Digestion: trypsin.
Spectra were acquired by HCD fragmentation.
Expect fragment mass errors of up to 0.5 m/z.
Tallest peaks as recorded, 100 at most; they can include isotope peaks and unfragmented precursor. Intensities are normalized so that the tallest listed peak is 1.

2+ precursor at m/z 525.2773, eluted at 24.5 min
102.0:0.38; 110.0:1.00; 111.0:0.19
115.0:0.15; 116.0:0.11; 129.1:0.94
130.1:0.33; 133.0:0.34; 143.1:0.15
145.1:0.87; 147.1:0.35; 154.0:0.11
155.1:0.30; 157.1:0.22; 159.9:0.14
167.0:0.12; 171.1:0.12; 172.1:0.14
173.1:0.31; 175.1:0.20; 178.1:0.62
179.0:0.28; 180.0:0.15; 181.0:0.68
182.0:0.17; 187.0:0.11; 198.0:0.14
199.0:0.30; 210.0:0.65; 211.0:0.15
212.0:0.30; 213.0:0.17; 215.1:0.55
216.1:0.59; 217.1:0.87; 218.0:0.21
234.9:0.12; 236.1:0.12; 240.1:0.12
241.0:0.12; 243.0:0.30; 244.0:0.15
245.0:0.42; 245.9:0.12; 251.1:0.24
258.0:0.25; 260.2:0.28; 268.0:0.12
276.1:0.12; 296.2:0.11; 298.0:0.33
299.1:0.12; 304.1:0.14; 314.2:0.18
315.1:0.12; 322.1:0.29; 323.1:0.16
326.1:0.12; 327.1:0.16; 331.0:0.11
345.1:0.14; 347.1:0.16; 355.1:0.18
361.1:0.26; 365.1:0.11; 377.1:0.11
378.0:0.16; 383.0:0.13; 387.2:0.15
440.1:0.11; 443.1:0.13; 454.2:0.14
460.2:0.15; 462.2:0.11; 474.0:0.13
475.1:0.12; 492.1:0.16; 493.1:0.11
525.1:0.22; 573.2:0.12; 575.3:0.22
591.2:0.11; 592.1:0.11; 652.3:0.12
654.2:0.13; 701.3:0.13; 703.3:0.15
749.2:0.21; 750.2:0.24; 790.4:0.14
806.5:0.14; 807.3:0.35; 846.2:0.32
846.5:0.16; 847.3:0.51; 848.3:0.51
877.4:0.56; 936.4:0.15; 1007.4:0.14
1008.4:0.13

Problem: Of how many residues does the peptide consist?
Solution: Number of residues: 10.

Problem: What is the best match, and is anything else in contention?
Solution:
#1 TASSQDVTLK	99%

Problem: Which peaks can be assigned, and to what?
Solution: 147.1: y1, 361.1: y3, 460.2: y4, 575.3: y5, 703.3: y6, 877.4: y8, 173.1: b2, 347.1: b4, 129.1: y1-H2O, 155.1: b2-H2O, 573.2: b6-NH3, 145.1: a2, 260.2: y2 or b3, 790.4: b8 or y7

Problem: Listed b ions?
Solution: b2 and b4.

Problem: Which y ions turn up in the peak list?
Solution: y1, y3, y4, y5, y6 and y8.